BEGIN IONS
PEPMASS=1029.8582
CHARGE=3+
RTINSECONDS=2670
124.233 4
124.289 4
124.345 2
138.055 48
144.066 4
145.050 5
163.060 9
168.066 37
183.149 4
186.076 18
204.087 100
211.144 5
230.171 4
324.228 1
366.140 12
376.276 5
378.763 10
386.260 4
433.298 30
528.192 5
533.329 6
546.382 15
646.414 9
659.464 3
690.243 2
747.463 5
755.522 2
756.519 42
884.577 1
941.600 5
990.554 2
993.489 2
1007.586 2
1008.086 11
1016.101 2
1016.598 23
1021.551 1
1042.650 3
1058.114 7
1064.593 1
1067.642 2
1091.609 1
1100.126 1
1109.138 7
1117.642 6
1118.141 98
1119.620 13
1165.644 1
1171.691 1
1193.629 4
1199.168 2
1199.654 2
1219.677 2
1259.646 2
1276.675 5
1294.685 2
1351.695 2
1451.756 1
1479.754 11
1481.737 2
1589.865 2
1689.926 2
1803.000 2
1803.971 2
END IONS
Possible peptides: {"(+229.16)-GVFITN(+1054.37)ETGQPLIGK(+229.16) selected as M+1": "strong"}
Mods: a TMT 6/10/11-plex tag on the N-terminus, an N-glycan of composition HexNAc2Hex4 on N6 and a TMT 6/10/11-plex tag on K15
Theoretical neutral mass: 3085.5471 Da
Explained intensity: 81%
Source protein: Lysosomal alpha-glucosidase (Gaa, Q6P7A9)
Position in protein: 465-479
Species: Rattus norvegicus
Neutral mass: 3086.553 Da (M+1 peak)
Explained peaks: 204.087 HexNAc; 1118.141 Y1++; 138.055 HexNAc fragment; 756.519 y5; 168.066 HexNAc-2H2O; 433.298 y2; 1016.598 Y0++; 186.076 HexNAc-H2O; 546.382 y3; 366.140 HexHexNAc; 378.763 y5++; 646.414 b4; 533.329 b3; 528.192 Hex2HexNAc; 211.144 internal PL; 376.276 y1; 941.600 y7; 1276.675 b10; 747.463 b5; 144.066 HexNAc fragment; 230.171 intact tag; 183.149 internal PL-CO; 386.260 b2; 659.464 y4; 1042.650 y8; 1259.646 b10-NH3; 990.554 b7; 1219.677 Y2++; 884.577 y6; 1171.691 y9; 324.228 internal PLI

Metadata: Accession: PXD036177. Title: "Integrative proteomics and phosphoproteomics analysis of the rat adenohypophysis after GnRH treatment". The sample was sourced from Rattus norvegicus. The sample: material: adenohypophysis; multiplexed conditions: negative control and GnRH (gonadorelin) treated. The digestion used trypsin. Fragmentation was carried out by HCD, with Q Exactive HF as the instrument.